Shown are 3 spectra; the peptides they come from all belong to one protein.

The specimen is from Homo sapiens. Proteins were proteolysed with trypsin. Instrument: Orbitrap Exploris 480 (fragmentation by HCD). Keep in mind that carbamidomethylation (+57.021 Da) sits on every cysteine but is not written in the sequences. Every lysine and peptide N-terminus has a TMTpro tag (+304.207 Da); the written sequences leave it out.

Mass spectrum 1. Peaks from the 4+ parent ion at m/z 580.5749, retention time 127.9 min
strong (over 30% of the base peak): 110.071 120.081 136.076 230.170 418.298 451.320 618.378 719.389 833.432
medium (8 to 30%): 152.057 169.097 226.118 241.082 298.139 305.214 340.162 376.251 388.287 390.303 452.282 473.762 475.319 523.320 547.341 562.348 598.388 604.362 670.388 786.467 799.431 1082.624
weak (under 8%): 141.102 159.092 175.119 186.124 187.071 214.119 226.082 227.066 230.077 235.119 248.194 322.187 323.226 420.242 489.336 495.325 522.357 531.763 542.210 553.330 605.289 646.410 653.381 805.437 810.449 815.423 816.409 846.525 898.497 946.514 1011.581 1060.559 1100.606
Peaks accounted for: 110.071 immonium H, 120.081 immonium F, 136.076 immonium Y, 305.214 cleaved tag, 322.187 internal LAH, 340.162 internal PQN, 376.251 b1, 451.320 y1, 495.325 a2, 523.320 b2, 598.388 y2, 670.388 b3, 799.431 b4, 898.497 b5, 1011.581 b6, 1082.624 b7, 1100.606 y6
ID: AFFEVLAHPQNYFK (99%)

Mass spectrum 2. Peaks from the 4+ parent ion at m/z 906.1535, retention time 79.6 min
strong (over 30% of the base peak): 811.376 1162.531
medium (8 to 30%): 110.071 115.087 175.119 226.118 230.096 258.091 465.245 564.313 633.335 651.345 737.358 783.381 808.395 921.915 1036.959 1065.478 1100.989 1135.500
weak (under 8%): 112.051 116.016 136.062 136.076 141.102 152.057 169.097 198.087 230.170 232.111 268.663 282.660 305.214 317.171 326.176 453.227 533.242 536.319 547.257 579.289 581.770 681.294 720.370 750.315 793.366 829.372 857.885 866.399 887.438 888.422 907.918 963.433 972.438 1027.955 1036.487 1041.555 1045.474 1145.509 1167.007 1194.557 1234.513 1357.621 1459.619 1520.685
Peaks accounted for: 110.071 immonium H, 136.076 immonium Y, 141.102 internal PA-CO, 169.097 internal PA, 175.119 y1, 226.118 internal PQ, 230.096 internal CP-CO, 258.091 internal CP, 305.214 cleaved tag, 453.227 y8++, 465.245 b1, 533.242 y9++, 536.319 a2, 564.313 b2, 579.289 y4, 581.770 y10++, 633.335 b3-H2O, 651.345 b3, 737.358 y6, 783.381 a4, 793.366 b4-H2O, 808.395 y7, 811.376 b4, 829.372 b11++, 857.885 b12++, 887.438 y8-H2O, 888.422 y8-NH3, 921.915 b13++, 963.433 b14-H2O++, 972.438 b14++, 1027.955 b15-H2O++, 1036.487 b6, 1036.959 b15++, 1065.478 y9, 1100.989 b16++, 1145.509 y10-NH3, 1162.531 y10, 1194.557 b8, 1357.621 b9, 1520.685 b10
ID: CVSCPQGTYYHGQTEQCVPCPAGTFQER (99%)

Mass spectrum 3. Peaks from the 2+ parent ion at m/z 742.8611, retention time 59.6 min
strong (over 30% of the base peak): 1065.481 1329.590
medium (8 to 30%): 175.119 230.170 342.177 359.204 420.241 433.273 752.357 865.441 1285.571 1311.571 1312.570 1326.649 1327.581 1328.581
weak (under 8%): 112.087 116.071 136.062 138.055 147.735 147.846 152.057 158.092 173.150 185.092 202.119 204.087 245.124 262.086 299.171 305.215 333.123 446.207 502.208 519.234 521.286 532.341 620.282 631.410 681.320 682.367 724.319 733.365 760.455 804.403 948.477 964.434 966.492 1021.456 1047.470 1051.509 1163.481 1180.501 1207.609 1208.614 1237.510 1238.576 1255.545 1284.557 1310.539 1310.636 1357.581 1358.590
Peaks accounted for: 112.087 immonium R-NH3, 158.092 y1-NH3, 175.119 y1, 245.124 y2-NH3, 305.215 cleaved tag, 333.123 internal TCA, 342.177 y3-NH3, 359.204 y3, 420.241 b1, 446.207 internal TCAL, 502.208 y4-NH3, 519.234 y4, 521.286 b2, 620.282 y5, 681.320 b3, 733.365 y6, 752.357 b4, 804.403 y7, 865.441 b5, 948.477 b6-H2O, 964.434 y8, 966.492 b6, 1047.470 y9-H2O, 1065.481 y9
ID: DTCALTCPSR (99%)

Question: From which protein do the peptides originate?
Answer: Signal peptide, CUB and EGF-like domain-containing protein 3 (SCUBE3, Q8IX30).

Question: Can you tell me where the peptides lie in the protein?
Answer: DTCALTCPSR (423-432), CVSCPQGTYYHGQTEQCVPCPAGTFQER (636-663), AFFEVLAHPQNYFK (951-964).

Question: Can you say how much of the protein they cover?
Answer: Coverage by residue: 52 of 993 (5%).